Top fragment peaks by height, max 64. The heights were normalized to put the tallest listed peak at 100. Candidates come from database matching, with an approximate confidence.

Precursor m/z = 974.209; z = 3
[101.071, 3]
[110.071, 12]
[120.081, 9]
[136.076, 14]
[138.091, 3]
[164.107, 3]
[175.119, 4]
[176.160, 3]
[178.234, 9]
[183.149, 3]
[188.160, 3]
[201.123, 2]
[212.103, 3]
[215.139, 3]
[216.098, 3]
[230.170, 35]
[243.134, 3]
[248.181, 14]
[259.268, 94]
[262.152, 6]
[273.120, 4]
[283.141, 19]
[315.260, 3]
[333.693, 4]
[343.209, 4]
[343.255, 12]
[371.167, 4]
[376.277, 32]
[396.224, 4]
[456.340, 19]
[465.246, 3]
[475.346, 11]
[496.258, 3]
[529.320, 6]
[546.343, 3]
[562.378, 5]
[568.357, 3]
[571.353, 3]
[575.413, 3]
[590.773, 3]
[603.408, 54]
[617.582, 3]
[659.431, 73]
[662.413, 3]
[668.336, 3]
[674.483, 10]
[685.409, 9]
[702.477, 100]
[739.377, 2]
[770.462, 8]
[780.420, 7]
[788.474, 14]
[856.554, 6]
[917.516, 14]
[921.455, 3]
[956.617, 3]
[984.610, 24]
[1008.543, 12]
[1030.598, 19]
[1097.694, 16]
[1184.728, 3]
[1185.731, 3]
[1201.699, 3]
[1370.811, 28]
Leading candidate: [TMT6plex]-LLFVPGQLSQGAYSSIIEEPSVK[TMT6plex] (prob. 90%)
Formula: C129[13C]8H220N28[15N]2O39; Intensity explained: 67%; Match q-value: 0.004; Organism: Bacillus subtilis; Stretches of unproven order: P5-G6, Q10-I16
Explained peaks:
ion	m/z
imm Q	101.071
imm F	120.081
imm Y	136.076
internal LS	201.123
internal IE-28	215.139
internal SQ	216.098
tag ion	230.170
internal IE	243.134
internal SQG	273.120
internal PGQ	283.141
a1	315.260
b1	343.255
y1	376.277
internal PGQL	396.224
b2	456.340
y2	475.346
y3	562.378
a3	575.413
b3	603.408
y4	659.431
a4	674.483
b4	702.477
y5-18	770.462
y5	788.474
b6	856.554
y6	917.516
a7	956.617
b7	984.610
y7	1030.598
b8	1097.694
b9	1184.728
b9 13C	1185.731

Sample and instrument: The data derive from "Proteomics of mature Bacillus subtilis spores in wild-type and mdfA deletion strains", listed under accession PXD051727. Sample: Bacillus subtilis PY79. Recorded for this sample: strain: PY79; material: mature spores; extract: high pH reversed-phase peptide fraction; fraction: 6. The proteins had been digested by trypsin. The instrument used was Orbitrap Fusion.